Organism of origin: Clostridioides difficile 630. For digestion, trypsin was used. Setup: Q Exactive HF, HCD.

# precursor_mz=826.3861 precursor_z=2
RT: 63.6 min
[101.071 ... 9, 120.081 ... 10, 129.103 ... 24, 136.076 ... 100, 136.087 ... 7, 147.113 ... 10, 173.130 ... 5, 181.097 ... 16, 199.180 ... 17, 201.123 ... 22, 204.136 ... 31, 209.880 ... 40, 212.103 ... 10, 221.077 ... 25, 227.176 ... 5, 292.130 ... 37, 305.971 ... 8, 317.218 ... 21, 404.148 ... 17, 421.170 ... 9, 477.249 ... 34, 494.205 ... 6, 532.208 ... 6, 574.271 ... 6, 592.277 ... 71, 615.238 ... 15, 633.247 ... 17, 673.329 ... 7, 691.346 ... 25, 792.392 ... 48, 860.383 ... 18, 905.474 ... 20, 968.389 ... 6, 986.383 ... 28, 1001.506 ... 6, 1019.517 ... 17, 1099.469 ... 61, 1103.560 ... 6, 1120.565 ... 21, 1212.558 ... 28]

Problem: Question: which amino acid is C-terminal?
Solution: It is lysine (K).

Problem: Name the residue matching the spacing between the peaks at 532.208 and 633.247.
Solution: Gap 101.039: threonine (T), residue mass 101.048.

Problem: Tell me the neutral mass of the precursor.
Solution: Neutral mass = 2 × (m/z − 1.00728) = 1650.758 Da.

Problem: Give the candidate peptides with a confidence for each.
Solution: (-17.03)-QEYQTNLTVDC(+57.02)IGK
Est. probability: 99%

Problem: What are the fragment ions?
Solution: 101.071 [immonium Q], 129.103 [y1-18], 136.076 [immonium Y], 147.113 [y1], 173.130 [int. TV-28], 201.123 [int. TV], 204.136 [y2], 292.130 [int. YQ], 317.218 [y3], 404.148 [b3], 421.170 [int. EYQ], 477.249 [y4], 532.208 [b4], 574.271 [y5-18], 592.277 [y5], 615.238 [b5-18], 633.247 [b5], 673.329 [y6-18], 691.346 [y6], 792.392 [y7], 860.383 [b7], 905.474 [y8], 1001.506 [y9-18], 1019.517 [y9], 1120.565 [y10]

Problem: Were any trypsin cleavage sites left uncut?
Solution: None present.

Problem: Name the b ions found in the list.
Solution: b3, b4, b5 and b7.

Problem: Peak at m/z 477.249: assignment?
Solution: m/z 477.249 is identified as y4, representing the last 4 residues (CIGK), charge 1+.

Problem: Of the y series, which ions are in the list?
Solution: y1, y2, y3, y4, y5, y6, y7, y8, y9 and y10.